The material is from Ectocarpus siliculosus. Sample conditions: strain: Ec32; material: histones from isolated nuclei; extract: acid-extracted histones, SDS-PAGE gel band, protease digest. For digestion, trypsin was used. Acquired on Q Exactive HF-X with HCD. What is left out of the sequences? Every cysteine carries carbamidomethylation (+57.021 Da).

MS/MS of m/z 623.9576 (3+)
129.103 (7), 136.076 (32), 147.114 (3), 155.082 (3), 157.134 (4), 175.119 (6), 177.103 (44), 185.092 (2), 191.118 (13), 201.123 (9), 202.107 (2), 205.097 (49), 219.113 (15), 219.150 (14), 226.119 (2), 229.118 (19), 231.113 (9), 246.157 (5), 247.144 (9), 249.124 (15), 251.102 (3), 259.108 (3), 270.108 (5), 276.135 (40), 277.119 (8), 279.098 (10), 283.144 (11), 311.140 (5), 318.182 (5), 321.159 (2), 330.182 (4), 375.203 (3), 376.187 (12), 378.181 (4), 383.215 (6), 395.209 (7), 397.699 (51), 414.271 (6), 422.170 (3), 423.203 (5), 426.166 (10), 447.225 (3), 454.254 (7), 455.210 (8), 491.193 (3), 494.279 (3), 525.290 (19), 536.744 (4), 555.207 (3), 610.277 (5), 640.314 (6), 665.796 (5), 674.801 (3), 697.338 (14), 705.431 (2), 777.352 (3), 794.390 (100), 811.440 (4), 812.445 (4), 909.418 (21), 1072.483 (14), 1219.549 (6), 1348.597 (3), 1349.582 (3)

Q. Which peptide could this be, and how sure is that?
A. GFAFVEFYDPGDAAHAR
Assignment confidence: 99%

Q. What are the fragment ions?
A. y8 794.390 | y8++ 397.699 | b2 205.097 | a2 177.103 | b3 276.135 | imm Y 136.076 | y9 909.418 | y5 525.290 | internal-VE 229.118 | internal-EF-CO 249.124 | internal-FA 219.113 | internal-FV-CO 219.150 | y7 697.338 | y10 1072.483 | internal-FA-CO 191.118 | internal-FVE 376.187 | internal-FY-CO 283.144 | internal-FYD 426.166 | internal-YD 279.098 | internal-VE-CO 201.123 | internal-FV 247.144 | internal-EF 277.119 | y9++ 455.210 | a4 395.209 | y4 454.254 | y1 175.119 | y11 1219.549 | y6 640.314 | y3 383.215 | internal-FY 311.140 | y11++ 610.277 | b4 423.203 | internal-DPG 270.108 | internal-AFV 318.182 | y2 246.157 | y12-H2O++ 665.796 | y10++ 536.744 | y12++ 674.801 | internal-PG 155.082 | internal-EF-H2O 259.108 | y12 1348.597 | internal-YD-CO 251.102 | internal-EFYD 555.207 | internal-AFVE 447.225

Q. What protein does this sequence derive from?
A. RRM domain-containing protein (Esi_0212_0057, D7FRC3), residues 75 to 91.